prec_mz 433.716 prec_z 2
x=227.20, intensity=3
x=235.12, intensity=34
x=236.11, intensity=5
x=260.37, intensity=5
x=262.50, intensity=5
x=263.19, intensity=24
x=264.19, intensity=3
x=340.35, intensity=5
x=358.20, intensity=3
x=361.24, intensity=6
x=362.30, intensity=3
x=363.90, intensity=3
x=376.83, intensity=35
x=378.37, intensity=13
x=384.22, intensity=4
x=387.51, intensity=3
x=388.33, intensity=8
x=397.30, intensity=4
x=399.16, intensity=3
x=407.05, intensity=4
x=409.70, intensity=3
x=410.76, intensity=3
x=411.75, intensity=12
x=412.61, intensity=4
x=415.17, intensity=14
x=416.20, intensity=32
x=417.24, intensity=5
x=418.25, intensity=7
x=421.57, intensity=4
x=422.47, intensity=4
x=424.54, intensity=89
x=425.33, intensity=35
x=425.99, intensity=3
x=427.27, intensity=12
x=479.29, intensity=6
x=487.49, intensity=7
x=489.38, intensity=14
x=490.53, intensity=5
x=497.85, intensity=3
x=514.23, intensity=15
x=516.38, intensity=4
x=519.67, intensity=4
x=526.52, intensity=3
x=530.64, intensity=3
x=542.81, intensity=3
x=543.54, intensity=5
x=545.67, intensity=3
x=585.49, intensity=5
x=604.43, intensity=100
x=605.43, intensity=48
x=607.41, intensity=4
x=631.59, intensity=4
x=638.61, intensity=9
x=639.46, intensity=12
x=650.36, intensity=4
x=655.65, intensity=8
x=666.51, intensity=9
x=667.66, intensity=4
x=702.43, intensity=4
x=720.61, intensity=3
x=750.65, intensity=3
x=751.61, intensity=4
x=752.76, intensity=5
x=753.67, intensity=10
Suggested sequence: DFDTGALK (firm, 99%)
Molecular formula: C38H59N9O14
Calculated monoisotopic mass: 865.4181 Da
Explained intensity: 50%
Backbone bonds with an ion: 4 of 7
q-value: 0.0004
Source protein: Uncharacterized protein (SELMODRAFT_425597, D8STM0)
Position in protein: 1001-1008
Taxon: Selaginella moellendorffii
Order not fixed by the main ion series: D1-F2, G5-A6, L7-K8
Fragment annotation:
mz,ion
235.12,a2
260.37,y2
263.19,b2
378.37,b3
388.33,y4
424.54,parent-H2O^2
479.29,b4
489.38,y5
490.53,y5 13C
604.43,y6
605.43,y6 13C
607.41,b6
702.43,b7-H2O

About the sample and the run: The sample comes from Selaginella moellendorffii. Conditions of this sample: run type: fraction series; material: green tissue; extract: native protein extract, size exclusion chromatography; fraction: SEC fraction 03. Proteolysis was carried out with trypsin. Run on Orbitrap Fusion Lumos. Fragments were measured at unit resolution, so match them within 0.5 m/z.